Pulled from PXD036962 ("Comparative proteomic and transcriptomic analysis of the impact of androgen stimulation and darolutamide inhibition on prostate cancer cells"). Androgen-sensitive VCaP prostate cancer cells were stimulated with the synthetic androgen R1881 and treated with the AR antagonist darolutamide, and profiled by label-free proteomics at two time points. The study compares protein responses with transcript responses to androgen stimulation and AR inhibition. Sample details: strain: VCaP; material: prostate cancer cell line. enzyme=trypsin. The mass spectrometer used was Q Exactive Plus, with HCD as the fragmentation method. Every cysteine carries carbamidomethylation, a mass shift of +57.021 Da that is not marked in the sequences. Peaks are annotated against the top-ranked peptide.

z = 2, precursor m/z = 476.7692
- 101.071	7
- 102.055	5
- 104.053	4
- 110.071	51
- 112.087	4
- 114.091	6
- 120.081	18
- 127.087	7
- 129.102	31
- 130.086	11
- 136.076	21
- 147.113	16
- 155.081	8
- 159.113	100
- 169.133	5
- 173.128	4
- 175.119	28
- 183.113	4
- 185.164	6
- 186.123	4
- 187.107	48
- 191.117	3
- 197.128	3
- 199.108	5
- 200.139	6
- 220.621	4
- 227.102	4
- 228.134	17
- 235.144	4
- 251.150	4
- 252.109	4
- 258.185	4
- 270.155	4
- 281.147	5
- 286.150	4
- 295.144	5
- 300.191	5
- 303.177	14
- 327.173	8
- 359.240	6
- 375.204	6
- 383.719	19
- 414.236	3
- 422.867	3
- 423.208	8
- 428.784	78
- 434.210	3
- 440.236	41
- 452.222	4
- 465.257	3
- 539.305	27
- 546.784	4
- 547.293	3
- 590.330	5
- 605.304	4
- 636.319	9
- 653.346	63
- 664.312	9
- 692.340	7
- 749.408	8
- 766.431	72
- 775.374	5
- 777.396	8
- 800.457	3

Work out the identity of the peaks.
m/z 175.12: y1 +R
m/z 303.18: y2 +Q
m/z 440.24: y3 +H
m/z 539.31: y4 +V
m/z 270.16: y4^2
m/z 653.35: y5 +N
m/z 327.17: y5^2
m/z 766.43: y6 +L
m/z 383.72: y6^2
m/z 187.11: b2 +SV
m/z 300.19: b3 +L
m/z 414.24: b4 +N
m/z 286.15: y2-NH3
m/z 423.21: y3-NH3
m/z 636.32: y5-NH3
m/z 749.41: y6-NH3
m/z 375.20: y6-NH3^2
m/z 159.11: a2
m/z 200.14: internal-LN-CO
m/z 228.13: internal-LN
m/z 101.07: Q immonium
m/z 110.07: H immonium
m/z 112.09: R-NH3 immonium

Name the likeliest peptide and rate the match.
* SVLNVHQR	99%

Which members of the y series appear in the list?
y1, y2, y3, y4, y5 and y6.

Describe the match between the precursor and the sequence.
The calculated value is m/z 476.7698, and the resulting error is -1.2 ppm.

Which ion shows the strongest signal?
The peak at m/z 159.113 comes from a2, that is, the first 2 residues (SV), charge 1+, minus CO.

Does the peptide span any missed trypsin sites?
None present.